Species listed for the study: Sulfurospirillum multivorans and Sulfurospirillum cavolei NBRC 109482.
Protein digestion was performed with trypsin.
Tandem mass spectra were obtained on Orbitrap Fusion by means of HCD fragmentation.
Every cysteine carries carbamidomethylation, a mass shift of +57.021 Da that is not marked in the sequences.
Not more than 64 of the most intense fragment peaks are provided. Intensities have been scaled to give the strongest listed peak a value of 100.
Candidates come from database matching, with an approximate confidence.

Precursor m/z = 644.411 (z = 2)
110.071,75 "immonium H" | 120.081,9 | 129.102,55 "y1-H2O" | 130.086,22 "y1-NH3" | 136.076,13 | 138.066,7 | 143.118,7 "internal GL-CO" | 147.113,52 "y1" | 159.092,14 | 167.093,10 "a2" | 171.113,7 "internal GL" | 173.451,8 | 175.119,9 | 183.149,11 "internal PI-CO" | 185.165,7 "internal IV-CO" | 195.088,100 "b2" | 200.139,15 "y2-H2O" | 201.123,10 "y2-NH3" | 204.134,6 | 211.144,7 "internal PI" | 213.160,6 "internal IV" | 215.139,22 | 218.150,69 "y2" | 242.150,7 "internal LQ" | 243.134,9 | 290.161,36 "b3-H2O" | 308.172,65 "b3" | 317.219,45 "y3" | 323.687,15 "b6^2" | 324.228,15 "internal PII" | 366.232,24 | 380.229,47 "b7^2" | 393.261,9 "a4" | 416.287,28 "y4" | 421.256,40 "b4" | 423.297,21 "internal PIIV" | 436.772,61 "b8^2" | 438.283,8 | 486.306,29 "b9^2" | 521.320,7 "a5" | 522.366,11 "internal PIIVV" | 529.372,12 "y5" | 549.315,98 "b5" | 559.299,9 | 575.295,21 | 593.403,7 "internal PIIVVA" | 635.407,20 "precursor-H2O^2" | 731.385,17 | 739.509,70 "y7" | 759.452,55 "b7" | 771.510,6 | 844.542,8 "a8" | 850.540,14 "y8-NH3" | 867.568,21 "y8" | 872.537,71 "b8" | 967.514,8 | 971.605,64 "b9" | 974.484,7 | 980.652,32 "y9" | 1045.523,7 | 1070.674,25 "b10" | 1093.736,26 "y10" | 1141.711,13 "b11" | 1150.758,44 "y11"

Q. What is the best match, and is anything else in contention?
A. HGLLQPIIVVAK
Est. probability: 99%

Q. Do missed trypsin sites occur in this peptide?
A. None were missed.

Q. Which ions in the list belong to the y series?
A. y1, y2, y3, y4, y5, y7, y8, y9, y10 and y11.